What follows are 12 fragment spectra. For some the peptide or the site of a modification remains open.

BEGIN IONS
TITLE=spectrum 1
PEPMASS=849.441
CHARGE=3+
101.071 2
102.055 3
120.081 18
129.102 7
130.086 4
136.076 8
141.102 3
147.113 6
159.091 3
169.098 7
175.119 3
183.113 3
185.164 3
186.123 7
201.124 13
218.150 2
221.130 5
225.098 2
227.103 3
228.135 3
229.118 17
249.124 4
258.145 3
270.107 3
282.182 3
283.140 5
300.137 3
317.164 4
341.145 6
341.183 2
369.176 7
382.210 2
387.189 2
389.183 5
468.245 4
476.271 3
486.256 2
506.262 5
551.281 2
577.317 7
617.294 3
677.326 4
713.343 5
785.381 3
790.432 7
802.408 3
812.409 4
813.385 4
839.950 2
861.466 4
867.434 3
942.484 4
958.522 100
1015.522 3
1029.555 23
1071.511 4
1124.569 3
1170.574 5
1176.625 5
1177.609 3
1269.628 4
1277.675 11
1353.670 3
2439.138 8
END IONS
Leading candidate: VETGVMK(+57.02)PGDVVTFAPANVTTEVK
How sure: medium
Ions assigned: 102.055 (E immonium) | 120.081 (F immonium) | 129.102 (y1-H2O) | 130.086 (y1-NH3) | 141.102 (internal AP-CO) | 147.113 (y1) | 169.098 (internal AP) | 201.124 (a2) | 221.130 (internal TF-CO) | 229.118 (b2) | 249.124 (internal TF) | 258.145 (internal TGV) | 270.107 (internal PGD) | 283.140 (internal PAN) | 317.164 (internal MK(+57.02)) | 369.176 (b4-H2O) | 382.210 (internal PANV) | 387.189 (b4) | 389.183 (internal TGVM) | 468.245 (b5-H2O) | 476.271 (y4) | 486.256 (b5) | 577.317 (y5) | 617.294 (b6) | 785.381 (b7-NH3) | 790.432 (y7) | 802.408 (b7) | 861.466 (y8) | 958.522 (y9) | 1029.555 (y10) | 1071.511 (b10) | 1170.574 (b11) | 1176.625 (y11) | 1277.675 (y12) | 1353.670 (b13-NH3)

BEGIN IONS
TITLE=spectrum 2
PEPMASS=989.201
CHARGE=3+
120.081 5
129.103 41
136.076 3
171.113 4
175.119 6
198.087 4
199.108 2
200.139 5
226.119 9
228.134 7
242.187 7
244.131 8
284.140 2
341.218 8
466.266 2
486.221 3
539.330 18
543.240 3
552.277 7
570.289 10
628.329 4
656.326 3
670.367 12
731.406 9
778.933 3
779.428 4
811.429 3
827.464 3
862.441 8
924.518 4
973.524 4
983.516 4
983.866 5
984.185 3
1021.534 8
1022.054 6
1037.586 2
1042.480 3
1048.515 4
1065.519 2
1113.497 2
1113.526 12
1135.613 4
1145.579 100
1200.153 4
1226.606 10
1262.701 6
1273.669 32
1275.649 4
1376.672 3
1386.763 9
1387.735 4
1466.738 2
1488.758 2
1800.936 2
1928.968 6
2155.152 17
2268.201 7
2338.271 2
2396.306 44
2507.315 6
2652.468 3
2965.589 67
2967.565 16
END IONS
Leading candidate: (+27.99)-GIDKQGALLLEQDGIIKPWMGGEISLR
How sure: medium
Not ruled out: GIDK(+27.99)QGALLLEQDGIIKPWMGGEISLR, very low
Ions assigned (best match): 171.113 (a2) | 175.119 (y1) | 199.108 (b2) | 242.187 (internal IK) | 244.131 (internal DK) | 284.140 (internal PW) | 486.221 (internal LEQD) | 552.277 (b5-H2O) | 570.289 (b5) | 628.329 (y11-H2O^2) | 731.406 (y7) | 778.933 (y14^2) | 779.428 (y14^2 13C) | 811.429 (b8) | 862.441 (y8) | 924.518 (b9) | 983.516 (precursor-NH3^3) | 1021.534 (y18^2) | 1037.586 (b10) | 1048.515 (y9) | 1145.579 (y10) | 1262.701 (y23^2) | 1273.669 (y11) | 1386.763 (y12) | 1387.735 (b26-NH3^2) | 1466.738 (b14) | 1928.968 (y17) | 2155.152 (y19) | 2268.201 (y20) | 2396.306 (y22) | 2507.315 (y23-NH3) | 2652.468 (y24) | 2965.589 (precursor)

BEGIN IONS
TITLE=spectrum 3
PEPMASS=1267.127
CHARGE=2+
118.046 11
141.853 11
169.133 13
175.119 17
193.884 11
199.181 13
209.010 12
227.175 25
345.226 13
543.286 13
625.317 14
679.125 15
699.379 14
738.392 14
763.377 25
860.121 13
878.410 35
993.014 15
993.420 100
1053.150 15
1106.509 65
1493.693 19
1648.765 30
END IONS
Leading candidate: IIEEGPVFGVDASIIN(+0.98)DM(+15.99)EAAAVR
How sure: fairly high
Ions assigned: 175.119 (y1) | 199.181 (a2) | 227.175 (b2) | 345.226 (y3) | 699.379 (y7-CH4SO) | 738.392 (b7) | 763.377 (y7) | 878.410 (y8) | 993.420 (y9) | 1106.509 (y10) | 1648.765 (y16)

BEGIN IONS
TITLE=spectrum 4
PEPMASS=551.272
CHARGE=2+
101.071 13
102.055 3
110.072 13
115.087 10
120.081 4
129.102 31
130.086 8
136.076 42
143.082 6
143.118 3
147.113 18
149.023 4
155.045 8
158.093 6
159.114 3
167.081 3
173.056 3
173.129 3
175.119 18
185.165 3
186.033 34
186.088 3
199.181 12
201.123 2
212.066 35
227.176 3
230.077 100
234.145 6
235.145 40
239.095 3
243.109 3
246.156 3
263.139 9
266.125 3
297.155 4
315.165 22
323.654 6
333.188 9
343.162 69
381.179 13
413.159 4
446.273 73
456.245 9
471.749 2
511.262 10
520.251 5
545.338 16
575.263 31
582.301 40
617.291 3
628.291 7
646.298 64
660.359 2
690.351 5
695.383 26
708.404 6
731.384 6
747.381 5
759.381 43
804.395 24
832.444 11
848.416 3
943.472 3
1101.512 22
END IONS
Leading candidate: (+27.99)-GSGLIAGHM(+15.99)SK
How sure: medium
Not ruled out: GS(+27.99)GLIAGHM(+15.99)SK, very low
Ions assigned (best match): 110.072 (H immonium) | 129.102 (y1-H2O) | 130.086 (y1-NH3) | 147.113 (y1) | 155.045 (b2-H2O) | 173.056 (b2) | 199.181 (internal LI-CO) | 212.066 (b3-H2O) | 227.176 (internal LI) | 230.077 (b3) | 234.145 (y2) | 266.125 (internal AGH) | 315.165 (a4) | 323.654 (y6^2) | 343.162 (b4) | 381.179 (y3) | 413.159 (internal AGHM(+15.99)) | 456.245 (b5) | 511.262 (y5-CH4SO) | 575.263 (y5) | 582.301 (y6-CH4SO) | 628.291 (y6-H2O) | 646.298 (y6) | 695.383 (y7-CH4SO) | 759.381 (y7)

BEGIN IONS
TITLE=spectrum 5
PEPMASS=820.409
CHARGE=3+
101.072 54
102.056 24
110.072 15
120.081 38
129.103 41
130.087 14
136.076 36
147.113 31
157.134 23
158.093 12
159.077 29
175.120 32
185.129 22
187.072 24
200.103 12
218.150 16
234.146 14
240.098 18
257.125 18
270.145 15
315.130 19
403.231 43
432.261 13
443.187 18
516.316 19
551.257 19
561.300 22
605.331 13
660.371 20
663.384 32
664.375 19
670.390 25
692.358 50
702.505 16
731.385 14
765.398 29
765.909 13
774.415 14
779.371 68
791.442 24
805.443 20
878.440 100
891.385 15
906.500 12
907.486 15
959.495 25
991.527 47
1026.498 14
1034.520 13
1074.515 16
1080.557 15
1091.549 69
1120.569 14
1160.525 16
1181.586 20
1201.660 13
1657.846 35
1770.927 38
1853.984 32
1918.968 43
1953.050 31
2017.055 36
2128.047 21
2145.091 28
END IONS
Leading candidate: N(+0.98)AQQVM(+15.99)LQAQEATQQLVEKER
How sure: fairly high
Ions assigned: 101.072 (Q immonium) | 102.056 (E immonium) | 158.093 (y1-NH3) | 159.077 (a2) | 175.120 (y1) | 187.072 (b2) | 315.130 (b3) | 432.261 (y3) | 443.187 (b4) | 561.300 (y4) | 660.371 (y5) | 765.398 (y13^2) | 959.495 (y16^2) | 1201.660 (y10) | 1657.846 (y14) | 1770.927 (y15) | 1853.984 (y16-CH4SO) | 1953.050 (y17-CH4SO) | 2017.055 (y17) | 2128.047 (y18-NH3) | 2145.091 (y18)

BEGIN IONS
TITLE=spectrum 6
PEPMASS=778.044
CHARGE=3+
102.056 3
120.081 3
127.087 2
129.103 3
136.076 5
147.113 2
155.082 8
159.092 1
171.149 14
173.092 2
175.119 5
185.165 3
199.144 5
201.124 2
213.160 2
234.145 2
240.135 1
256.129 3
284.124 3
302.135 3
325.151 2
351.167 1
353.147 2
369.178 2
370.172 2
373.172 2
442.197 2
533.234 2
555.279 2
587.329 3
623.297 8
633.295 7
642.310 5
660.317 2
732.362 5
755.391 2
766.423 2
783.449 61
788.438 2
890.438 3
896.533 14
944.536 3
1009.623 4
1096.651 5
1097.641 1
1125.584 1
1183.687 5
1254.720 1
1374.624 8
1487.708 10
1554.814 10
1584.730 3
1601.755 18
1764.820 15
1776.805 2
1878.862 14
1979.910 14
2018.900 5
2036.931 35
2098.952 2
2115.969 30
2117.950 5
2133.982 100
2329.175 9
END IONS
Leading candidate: VVPGTNYNLEIQC(+57.02)GMIDD(-18.01)RR
How sure: low
Not ruled out: VVPGTNYNLEIQC(+57.02)GMID(-18.01)DRR, low
Ions assigned (best match): 102.056 (E immonium) | 127.087 (internal PG-CO) | 136.076 (Y immonium) | 155.082 (internal PG) | 171.149 (a2) | 175.119 (y1) | 199.144 (b2) | 256.129 (internal PGT) | 370.172 (internal PGTN) | 533.234 (internal PGTNY) | 623.297 (y10^2) | 1374.624 (y11) | 1487.708 (y12) | 1584.730 (y13-NH3) | 1601.755 (y13) | 1764.820 (y14) | 1878.862 (y15) | 1979.910 (y16) | 2036.931 (y17) | 2115.969 (y18-H2O) | 2133.982 (y18)

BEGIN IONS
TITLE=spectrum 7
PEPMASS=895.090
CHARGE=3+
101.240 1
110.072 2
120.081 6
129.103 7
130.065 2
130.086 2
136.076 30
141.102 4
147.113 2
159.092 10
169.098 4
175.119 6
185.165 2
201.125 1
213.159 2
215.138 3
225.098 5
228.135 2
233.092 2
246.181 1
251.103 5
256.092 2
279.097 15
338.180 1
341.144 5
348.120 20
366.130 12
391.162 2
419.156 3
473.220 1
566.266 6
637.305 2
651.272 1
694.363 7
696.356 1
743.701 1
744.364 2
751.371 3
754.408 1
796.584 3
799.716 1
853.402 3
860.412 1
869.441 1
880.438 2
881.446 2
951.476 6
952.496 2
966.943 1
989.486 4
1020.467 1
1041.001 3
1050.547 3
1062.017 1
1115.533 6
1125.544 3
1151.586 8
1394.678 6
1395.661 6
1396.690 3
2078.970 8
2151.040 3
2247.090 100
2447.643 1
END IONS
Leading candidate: YDSAPATD(-18.01)GSGTALGWTVAWKNNYR
How sure: low
Not ruled out: YDSAPATDGS(-18.01)GTALGWTVAWKNNYR, very low; YDSAPATDGSGT(-18.01)ALGWTVAWKNNYR, very low
Ions assigned (best match): 136.076 (Y immonium) | 141.102 (internal AP-CO) | 159.092 (W immonium) | 169.098 (internal AP) | 175.119 (y1) | 201.125 (internal TV) | 251.103 (a2) | 256.092 (internal TD(-18.01)G) | 279.097 (b2) | 338.180 (y2) | 348.120 (b3-H2O) | 366.130 (b3) | 419.156 (b4-H2O) | 566.266 (y4) | 694.363 (y5) | 754.408 (y12^2) | 880.438 (y6) | 951.476 (y7) | 989.486 (y18^2) | 1050.547 (y8) | 1115.533 (y21-NH3^2) | 1151.586 (y9) | 1394.678 (y11) | 2078.970 (y19) | 2247.090 (y21)

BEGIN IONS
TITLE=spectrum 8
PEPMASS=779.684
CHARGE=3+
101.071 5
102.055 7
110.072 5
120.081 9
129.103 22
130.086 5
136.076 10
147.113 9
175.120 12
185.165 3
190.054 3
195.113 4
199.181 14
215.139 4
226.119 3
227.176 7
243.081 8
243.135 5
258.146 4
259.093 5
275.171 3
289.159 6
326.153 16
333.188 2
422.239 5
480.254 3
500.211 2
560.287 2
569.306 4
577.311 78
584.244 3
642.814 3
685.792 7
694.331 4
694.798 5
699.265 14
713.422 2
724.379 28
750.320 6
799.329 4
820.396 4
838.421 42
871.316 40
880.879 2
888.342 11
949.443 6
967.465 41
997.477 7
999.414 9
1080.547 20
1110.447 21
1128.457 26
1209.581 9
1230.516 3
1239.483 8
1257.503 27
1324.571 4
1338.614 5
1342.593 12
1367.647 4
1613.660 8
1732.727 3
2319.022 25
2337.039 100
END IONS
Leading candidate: SD(-18.01)NREDGDKEELENFPFSAR
How sure: low
Not ruled out: S(-18.01)DNREDGDKEELENFPFSAR, very low; SDNRE(-18.01)DGDKEELENFPFSAR, very low; SDNRED(-18.01)GDKEELENFPFSAR, very low
Ions assigned (best match): 102.055 (E immonium) | 120.081 (F immonium) | 175.120 (y1) | 215.139 (internal EL-CO) | 243.135 (internal EL) | 258.146 (internal KE) | 259.093 (internal EE) | 289.159 (y5^2) | 333.188 (y3) | 480.254 (y4) | 500.211 (b9^2) | 560.287 (y5-NH3) | 577.311 (y5) | 584.244 (b5) | 685.792 (b12^2) | 699.265 (b6) | 724.379 (y6) | 750.320 (b13^2) | 838.421 (y7) | 871.316 (b8) | 880.879 (b15^2) | 949.443 (y8-H2O) | 967.465 (y8) | 999.414 (b9) | 1080.547 (y9) | 1110.447 (b10-H2O) | 1128.457 (b10) | 1209.581 (y10) | 1239.483 (b11-H2O) | 1257.503 (b11) | 1613.660 (b14) | 2337.039 (precursor)

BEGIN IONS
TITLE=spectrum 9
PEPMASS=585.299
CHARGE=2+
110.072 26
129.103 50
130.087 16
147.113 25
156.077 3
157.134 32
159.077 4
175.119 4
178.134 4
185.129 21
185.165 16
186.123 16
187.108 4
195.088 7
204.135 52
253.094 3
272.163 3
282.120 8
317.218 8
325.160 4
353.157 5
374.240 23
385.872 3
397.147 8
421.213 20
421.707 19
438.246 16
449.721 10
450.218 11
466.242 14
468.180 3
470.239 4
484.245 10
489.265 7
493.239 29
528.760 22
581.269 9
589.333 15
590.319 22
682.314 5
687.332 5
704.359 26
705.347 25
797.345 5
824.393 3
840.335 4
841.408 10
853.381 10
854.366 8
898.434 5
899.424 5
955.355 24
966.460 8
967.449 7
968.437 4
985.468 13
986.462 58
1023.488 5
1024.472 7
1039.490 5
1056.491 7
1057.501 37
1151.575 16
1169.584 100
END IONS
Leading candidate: LASGHNTN(+0.98)GLGK
How sure: medium
Not ruled out: LASGHN(+0.98)TNGLGK, very low
Ions assigned (best match): 110.072 (H immonium) | 129.103 (y1-H2O) | 130.087 (y1-NH3) | 147.113 (y1) | 157.134 (a2) | 159.077 (internal AS) | 185.129 (b2) | 186.123 (y2-H2O) | 187.108 (y2-NH3) | 195.088 (internal GH) | 204.135 (y2) | 272.163 (b3) | 282.120 (internal SGH) | 317.218 (y3) | 353.157 (internal HNT) | 374.240 (y4) | 421.213 (y8^2) | 438.246 (a5) | 449.721 (y9^2) | 466.242 (b5) | 489.265 (y5) | 493.239 (y10^2) | 528.760 (y11^2) | 590.319 (y6) | 687.332 (y7-NH3) | 704.359 (y7) | 824.393 (y8-NH3) | 841.408 (y8) | 853.381 (b9) | 898.434 (y9) | 966.460 (b10) | 967.449 (y10-H2O) | 968.437 (y10-NH3) | 985.468 (y10) | 1023.488 (b11) | 1039.490 (y11-NH3) | 1169.584 (precursor)

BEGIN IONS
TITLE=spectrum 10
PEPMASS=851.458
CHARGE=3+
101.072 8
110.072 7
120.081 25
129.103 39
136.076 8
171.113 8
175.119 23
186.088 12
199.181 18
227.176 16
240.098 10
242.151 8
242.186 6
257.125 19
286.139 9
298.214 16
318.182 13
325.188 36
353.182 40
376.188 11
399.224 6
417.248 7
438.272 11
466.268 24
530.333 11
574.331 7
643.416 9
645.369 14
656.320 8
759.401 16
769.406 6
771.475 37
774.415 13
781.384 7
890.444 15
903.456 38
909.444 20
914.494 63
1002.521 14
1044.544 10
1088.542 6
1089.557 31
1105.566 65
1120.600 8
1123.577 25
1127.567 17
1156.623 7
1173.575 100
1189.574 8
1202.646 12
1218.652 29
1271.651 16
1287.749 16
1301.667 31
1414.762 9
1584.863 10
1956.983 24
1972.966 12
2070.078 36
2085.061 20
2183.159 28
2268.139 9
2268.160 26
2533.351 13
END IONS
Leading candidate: QGALLLEQDGIIKPWMGGEIS(+27.99)LR
How sure: fairly high
Ions assigned: 101.072 (a1) | 175.119 (y1) | 186.088 (b2) | 240.098 (b3-NH3) | 242.151 (internal GAL) | 257.125 (b3) | 286.139 (internal DGI) | 298.214 (internal ALL) | 353.182 (b4-NH3) | 399.224 (internal DGII) | 466.268 (b5-NH3) | 759.401 (y7) | 890.444 (y8) | 1120.600 (b11-H2O) | 1173.575 (y10) | 1301.667 (y11) | 1414.762 (y12) | 1584.863 (y14) | 1956.983 (y17) | 2070.078 (y18) | 2183.159 (y19)

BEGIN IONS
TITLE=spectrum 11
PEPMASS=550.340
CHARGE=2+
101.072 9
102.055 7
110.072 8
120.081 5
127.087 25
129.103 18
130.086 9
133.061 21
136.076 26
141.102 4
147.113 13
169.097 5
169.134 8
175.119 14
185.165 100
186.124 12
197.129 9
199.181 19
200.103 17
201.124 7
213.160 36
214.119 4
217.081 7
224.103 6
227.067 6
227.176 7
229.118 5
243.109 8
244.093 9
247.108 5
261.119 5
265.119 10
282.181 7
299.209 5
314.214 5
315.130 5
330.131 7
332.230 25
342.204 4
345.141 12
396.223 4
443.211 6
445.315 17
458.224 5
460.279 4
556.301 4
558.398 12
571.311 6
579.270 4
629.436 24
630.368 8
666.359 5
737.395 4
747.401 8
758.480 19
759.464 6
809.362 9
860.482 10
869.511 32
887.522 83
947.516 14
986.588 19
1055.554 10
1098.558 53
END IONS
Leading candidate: LVEEALLK(+57.02)K
How sure: fairly high
Ions assigned: 102.055 (E immonium) | 129.103 (y1-H2O) | 130.086 (y1-NH3) | 147.113 (y1) | 185.165 (a2) | 199.181 (internal LL-CO) | 201.124 (internal VE-CO) | 213.160 (b2) | 227.176 (internal LL) | 229.118 (internal VE) | 299.209 (internal LK(+57.02)) | 330.131 (internal EEA) | 332.230 (y2) | 342.204 (b3) | 443.211 (internal EEAL) | 445.315 (y3) | 558.398 (y4) | 629.436 (y5) | 758.480 (y6) | 869.511 (y7-H2O) | 887.522 (y7) | 986.588 (y8)

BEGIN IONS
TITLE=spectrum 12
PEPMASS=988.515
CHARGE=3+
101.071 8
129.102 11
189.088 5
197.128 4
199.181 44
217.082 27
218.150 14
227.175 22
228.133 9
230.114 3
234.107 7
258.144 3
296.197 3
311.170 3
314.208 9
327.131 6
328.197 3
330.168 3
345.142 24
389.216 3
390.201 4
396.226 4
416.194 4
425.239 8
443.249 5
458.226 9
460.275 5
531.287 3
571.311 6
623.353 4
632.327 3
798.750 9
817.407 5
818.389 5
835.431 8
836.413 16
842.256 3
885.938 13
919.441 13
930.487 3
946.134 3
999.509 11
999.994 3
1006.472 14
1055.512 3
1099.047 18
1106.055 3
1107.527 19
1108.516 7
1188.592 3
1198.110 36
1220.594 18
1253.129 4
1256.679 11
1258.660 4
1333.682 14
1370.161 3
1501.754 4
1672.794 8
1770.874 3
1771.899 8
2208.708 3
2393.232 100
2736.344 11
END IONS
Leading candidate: LISEQPVAQNLVGDN(+0.98)QPTKLGELEGNAK
How sure: medium
Not ruled out: LISEQPVAQNLVGDNQ(+0.98)PTKLGELEGNAK, very low
Ions assigned (best match): 101.071 (Q immonium) | 129.102 (y1-H2O) | 189.088 (internal SE-CO) | 197.128 (internal PV) | 199.181 (a2) | 217.082 (internal SE) | 218.150 (y2) | 227.175 (b2) | 228.133 (internal NL) | 296.197 (b3-H2O) | 314.208 (b3) | 327.131 (internal SEQ-H2O) | 330.168 (internal ISE) | 345.142 (internal SEQ) | 389.216 (y4) | 396.226 (internal QPVA) | 425.239 (b4-H2O) | 443.249 (b4) | 458.226 (internal ISEQ) | 571.311 (b5) | 623.353 (internal PVAQNL) | 817.407 (y8) | 836.413 (y16^2) | 885.938 (y17^2) | 930.487 (y9) | 999.509 (y19^2) | 1099.047 (y21^2) | 1188.592 (y23-NH3^2) | 1256.679 (y12) | 1770.874 (y17) | 2393.232 (y23)

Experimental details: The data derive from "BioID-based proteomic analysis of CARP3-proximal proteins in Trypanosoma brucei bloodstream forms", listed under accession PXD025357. The biological source of the sample is Trypanosoma brucei. Enzyme: trypsin. Data acquired on Q Exactive. Peaks come from MaxQuant's processed lists, in which most multiply charged fragments are given as 1+.